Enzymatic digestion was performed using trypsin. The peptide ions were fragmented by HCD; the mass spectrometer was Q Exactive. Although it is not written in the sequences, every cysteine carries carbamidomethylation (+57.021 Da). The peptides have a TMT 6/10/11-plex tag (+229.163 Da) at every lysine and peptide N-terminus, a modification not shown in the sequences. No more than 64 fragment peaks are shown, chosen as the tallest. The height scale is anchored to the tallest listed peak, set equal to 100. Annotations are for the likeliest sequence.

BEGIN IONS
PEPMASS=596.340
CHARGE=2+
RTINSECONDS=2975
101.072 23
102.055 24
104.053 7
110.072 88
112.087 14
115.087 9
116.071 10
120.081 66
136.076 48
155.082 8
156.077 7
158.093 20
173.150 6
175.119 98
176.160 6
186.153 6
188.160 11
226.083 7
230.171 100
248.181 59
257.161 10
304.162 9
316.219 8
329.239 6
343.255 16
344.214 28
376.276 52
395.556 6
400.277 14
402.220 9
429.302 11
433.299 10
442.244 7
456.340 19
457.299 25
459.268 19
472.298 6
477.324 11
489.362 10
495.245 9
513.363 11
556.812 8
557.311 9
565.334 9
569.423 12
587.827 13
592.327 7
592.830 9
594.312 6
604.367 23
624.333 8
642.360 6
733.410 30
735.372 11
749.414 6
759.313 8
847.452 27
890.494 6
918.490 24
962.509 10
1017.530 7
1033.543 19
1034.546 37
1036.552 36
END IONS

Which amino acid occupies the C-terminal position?
Arginine [R].

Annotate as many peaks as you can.
whole tag 230.171
y1 175.119
imm F 120.081
b4 733.410
b1 344.214
b5 847.452
b2 457.299
imm E 102.055
b6 918.490
b3 604.367
y1-NH3 158.093
y4 459.268
imm R-NH3 112.087
prec-NH3++ 587.827
a2 429.302
y2-NH3 257.161
a1 316.219
y4-NH3 442.244
a6 890.494

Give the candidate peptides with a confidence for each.
NLFENAVR
Match probability: 0.99

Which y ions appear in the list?
y1 and y4.

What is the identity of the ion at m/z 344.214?
Peak at m/z 344.214, assigned b1: the first residue (N), charge 1+.

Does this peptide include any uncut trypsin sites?
It has none.